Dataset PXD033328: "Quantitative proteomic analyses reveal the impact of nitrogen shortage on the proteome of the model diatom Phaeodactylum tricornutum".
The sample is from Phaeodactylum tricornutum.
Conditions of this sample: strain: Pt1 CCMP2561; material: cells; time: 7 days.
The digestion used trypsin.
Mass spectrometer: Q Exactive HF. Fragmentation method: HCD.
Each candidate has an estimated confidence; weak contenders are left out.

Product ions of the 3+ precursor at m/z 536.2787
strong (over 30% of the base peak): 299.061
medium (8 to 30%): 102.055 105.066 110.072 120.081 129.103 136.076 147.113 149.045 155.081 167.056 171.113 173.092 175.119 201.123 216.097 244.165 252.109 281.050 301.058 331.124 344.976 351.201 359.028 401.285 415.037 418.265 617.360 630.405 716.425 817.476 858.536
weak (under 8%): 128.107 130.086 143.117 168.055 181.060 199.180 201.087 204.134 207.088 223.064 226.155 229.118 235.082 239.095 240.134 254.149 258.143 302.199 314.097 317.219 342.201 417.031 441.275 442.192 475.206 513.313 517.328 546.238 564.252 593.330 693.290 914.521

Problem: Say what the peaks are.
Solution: y(1) 175.119, y(3) 401.285, y(5) 617.360, y(6) 716.425, y(7) 817.476, y(8) 914.521, b(2) 252.109, b(6) 564.252, b(7) 693.290, b(2)-NH3 235.082, b(5)-H2O 475.206, b(6)-H2O 546.238, E immonium 102.055, H immonium 110.072

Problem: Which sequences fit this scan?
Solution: HNPGSAEPTVTDLIR
Posterior probability: 99%

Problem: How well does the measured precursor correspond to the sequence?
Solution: Theory gives m/z 536.2776; the error is then +2.0 ppm.

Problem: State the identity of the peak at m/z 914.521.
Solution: Identity of m/z 914.521: y(8) - the last 8 residues (PTVTDLIR), charge 1+.

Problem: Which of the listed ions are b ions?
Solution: b2, b6 and b7.

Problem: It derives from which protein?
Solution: Uncharacterized protein (PTTT1_LOCUS46591, A0A8J9X959), residues 72 to 86.